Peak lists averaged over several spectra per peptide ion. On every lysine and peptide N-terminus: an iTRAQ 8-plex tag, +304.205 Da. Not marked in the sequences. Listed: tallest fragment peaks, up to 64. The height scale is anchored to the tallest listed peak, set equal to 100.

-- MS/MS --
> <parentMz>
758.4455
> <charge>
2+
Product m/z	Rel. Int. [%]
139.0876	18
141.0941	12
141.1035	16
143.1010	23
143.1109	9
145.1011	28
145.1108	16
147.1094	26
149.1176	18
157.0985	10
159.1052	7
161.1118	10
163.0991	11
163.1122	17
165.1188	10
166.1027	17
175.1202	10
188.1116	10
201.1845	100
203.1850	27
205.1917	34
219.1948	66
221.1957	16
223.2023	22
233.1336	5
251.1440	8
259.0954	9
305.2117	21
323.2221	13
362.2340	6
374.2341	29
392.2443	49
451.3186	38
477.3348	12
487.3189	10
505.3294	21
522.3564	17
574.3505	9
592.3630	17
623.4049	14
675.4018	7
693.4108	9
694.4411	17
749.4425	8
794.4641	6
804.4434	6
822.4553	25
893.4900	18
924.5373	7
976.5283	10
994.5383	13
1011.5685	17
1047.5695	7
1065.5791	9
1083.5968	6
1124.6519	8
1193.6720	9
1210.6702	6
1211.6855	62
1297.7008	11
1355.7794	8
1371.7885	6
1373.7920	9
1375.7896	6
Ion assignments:
ion	m/z
y1 +K	451.32
y2 +A	522.36
y3 +T	623.40
y4 +A	694.44
y6 +TE	924.54
y7 +S	1011.57
y8 +L	1124.65
b1 +S	392.24
b2 +L	505.33
b3 +S	592.36
b4 +T	693.41
b5 +E	822.46
b6 +A	893.49
b7 +T	994.54
b8 +A	1065.58
b2-H2O	487.32
b3-H2O	574.35
b4-H2O	675.40
b5-H2O	804.44
b7-H2O	976.53
b8-H2O	1047.57
a2	477.33
a5	794.46
prec-H2O++	749.44
tag ion	305.21
Putative peptide: SLSTEATAK [0.99]
Molecular formula: C51[13C]14H114N16[15N]2O22 | Calculated mass: 1514.8765 Da | Cleavages seen: 8 of 8 | Organism: Escherichia coli | Order not shown by the fragments: none

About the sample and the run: The sample was taken from Escherichia coli. Fragment ions were generated by HCD.